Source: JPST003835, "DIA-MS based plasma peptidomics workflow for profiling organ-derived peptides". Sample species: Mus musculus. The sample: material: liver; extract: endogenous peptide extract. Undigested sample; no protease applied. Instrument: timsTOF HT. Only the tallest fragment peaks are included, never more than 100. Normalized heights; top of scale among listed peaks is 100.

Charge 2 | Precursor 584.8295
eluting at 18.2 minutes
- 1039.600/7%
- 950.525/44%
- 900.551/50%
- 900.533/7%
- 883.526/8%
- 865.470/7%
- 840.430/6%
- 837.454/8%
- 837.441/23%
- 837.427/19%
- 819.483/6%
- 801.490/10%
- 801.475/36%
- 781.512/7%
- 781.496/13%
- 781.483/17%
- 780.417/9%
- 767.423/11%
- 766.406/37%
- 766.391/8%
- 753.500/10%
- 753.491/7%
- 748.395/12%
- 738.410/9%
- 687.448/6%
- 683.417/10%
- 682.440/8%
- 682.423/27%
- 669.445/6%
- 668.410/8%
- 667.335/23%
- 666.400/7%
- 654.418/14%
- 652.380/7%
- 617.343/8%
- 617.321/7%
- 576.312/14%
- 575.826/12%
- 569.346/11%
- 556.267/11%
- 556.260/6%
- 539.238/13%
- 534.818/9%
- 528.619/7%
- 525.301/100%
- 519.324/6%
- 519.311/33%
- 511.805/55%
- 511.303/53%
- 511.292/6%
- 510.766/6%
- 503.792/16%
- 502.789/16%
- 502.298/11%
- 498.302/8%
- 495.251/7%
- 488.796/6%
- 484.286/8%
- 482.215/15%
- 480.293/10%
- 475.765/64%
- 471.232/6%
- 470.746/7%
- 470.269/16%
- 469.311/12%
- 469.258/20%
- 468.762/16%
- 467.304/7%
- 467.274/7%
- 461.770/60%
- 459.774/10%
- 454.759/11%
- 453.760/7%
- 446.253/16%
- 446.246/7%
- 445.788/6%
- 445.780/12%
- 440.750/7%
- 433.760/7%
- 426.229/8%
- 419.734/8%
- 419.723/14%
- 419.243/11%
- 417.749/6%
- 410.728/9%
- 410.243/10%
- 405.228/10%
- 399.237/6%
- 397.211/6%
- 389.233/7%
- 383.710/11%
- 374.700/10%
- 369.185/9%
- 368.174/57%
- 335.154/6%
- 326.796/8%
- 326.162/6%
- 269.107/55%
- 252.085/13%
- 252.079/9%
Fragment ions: 687.448 y7; 801.490 y8; 900.551 y9; 519.311 y10²⁺; 269.107 b2; 368.174 b3; 482.215 b4; 539.238 b5; 667.335 b6; 766.406 b7; 383.710 b7²⁺; 837.441 b8; 950.525 b9; 475.765 b9²⁺; 525.301 b10²⁺; 883.526 y9-NH3; 748.395 b7-H2O; 374.700 b7-H2O²⁺; 738.410 a7; 575.826 precursor-H2O²⁺; 576.312 precursor-NH3²⁺; 399.237 int VNGK
Best hit: MHVNGKVALVT
Certainty: 99%
Theoretical neutral mass: 1167.6434 Da; Matched intensity: 40%; Backbone bonds with an ion: 10 of 10; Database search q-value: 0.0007; Protein: 15-hydroxyprostaglandin dehydrogenase [NAD(+)] (Hpgd, Q8VCC1); Stretches of unproven order: none